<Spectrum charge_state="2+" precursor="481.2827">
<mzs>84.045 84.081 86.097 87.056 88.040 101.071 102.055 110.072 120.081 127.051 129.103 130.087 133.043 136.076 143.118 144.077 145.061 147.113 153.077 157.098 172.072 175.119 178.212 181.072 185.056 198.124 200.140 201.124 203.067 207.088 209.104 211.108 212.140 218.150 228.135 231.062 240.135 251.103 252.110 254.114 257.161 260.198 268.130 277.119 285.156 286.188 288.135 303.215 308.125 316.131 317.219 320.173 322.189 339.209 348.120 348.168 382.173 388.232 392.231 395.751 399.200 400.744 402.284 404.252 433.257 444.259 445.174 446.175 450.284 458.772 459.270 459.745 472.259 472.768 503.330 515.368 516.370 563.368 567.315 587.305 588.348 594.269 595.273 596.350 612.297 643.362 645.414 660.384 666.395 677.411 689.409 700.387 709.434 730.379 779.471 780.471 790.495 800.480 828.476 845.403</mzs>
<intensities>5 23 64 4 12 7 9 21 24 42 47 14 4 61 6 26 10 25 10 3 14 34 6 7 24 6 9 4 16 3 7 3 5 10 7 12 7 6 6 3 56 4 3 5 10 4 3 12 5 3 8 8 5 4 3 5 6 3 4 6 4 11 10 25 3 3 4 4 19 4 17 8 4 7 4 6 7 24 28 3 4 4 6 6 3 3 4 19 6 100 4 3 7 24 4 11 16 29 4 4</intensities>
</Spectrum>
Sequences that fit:
1. (+42.01)-EINLFRK [0.90]
Error: +12.0 ppm; Neutral mass: 960.551 Da; Order not shown by the fragments: none
Interpreted peaks:
84.045 → Imm-E-H2O
84.081 → Imm-K-NH3
86.097 → Imm-L/I
87.056 → Imm-N
102.055 → Imm-E
120.081 → Imm-F
129.103 → y_1-H2O
130.087 → y_1-NH3
147.113 → y_1
286.188 → y_2-NH3
303.215 → y_2
339.209 → y_5(2+)
395.751 → y_6(2+)
433.257 → y_3-NH3
450.284 → y_3
472.768 → prec-NH3(2+)
563.368 → y_4
660.384 → y_5-NH3
677.411 → y_5
790.495 → y_6

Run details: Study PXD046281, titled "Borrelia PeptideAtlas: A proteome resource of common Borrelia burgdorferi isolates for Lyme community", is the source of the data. Derived from Borreliella burgdorferi. Conditions of this sample: run type: fraction series; strain: B31-5A4; extract: total proteome, high pH reversed-phase fractionation; fraction: fraction 6.